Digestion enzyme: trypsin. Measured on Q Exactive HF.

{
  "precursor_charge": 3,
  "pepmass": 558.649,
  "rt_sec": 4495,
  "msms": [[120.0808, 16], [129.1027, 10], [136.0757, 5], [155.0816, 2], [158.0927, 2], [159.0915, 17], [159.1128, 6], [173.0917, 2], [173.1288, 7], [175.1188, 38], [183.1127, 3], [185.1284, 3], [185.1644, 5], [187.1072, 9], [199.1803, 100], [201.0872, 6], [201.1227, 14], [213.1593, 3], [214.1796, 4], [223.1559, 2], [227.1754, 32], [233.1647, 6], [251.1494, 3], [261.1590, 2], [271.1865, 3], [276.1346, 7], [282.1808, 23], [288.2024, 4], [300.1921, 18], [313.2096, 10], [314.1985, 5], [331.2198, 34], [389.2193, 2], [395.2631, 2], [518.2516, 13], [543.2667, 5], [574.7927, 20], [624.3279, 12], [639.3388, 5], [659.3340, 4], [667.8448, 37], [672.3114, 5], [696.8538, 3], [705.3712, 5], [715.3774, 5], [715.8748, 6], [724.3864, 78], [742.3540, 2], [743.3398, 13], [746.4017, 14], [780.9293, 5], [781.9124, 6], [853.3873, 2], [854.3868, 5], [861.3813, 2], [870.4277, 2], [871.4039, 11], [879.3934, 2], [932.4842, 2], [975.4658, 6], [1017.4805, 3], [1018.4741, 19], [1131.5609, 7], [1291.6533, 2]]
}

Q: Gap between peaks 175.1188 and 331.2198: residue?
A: The step is 156.1010; arginine (R) has residue mass 156.1011 and matches it.

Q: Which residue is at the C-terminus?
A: That is arginine (R).

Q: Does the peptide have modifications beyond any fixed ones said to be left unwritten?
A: No, none to report.

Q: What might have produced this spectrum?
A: LILSVLFQAENDRR [0.99]

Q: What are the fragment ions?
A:
| m/z | ion |
|---|---|
| 175.1188 | y1 |
| 331.2198 | y2 |
| 518.2516 | y8²⁺ |
| 574.7927 | y9²⁺ |
| 624.3279 | y10²⁺ |
| 667.8448 | y11²⁺ |
| 724.3864 | y12²⁺ |
| 780.9293 | y13²⁺ |
| 227.1754 | b2 |
| 158.0927 | y1-NH3 |
| 313.2096 | y2-H2O |
| 543.2667 | y4-NH3 |
| 672.3114 | y5-NH3 |
| 742.3540 | y6-H2O |
| 743.3398 | y6-NH3 |
| 871.4039 | y7-NH3 |
| 1017.4805 | y8-H2O |
| 1018.4741 | y8-NH3 |
| 1131.5609 | y9-NH3 |
| 659.3340 | y11-NH3²⁺ |
| 715.3774 | y12-H2O²⁺ |
| 715.8748 | y12-NH3²⁺ |
| 199.1803 | a2 |
| 159.1128 | internal SV-CO |
| 173.0917 | internal AE-CO |
| 173.1288 | internal LS-CO |
| 183.1127 | internal LS-H2O |
| 185.1644 | internal VL-CO |
| 187.1072 | internal SV |
| 201.0872 | internal AE |
| 201.1227 | internal LS |
| 213.1593 | internal VL |
| 233.1647 | internal LF-CO |
| 261.1590 | internal LF |
| 276.1346 | internal FQ |
| 282.1808 | internal LSV-H2O |
| 300.1921 | internal LSV |
| 389.2193 | internal LFQ |
| 120.0808 | imm. F |

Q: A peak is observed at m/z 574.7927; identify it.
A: Identity of m/z 574.7927: y9²⁺ - the last 9 residues (LFQAENDRR), charge 2+.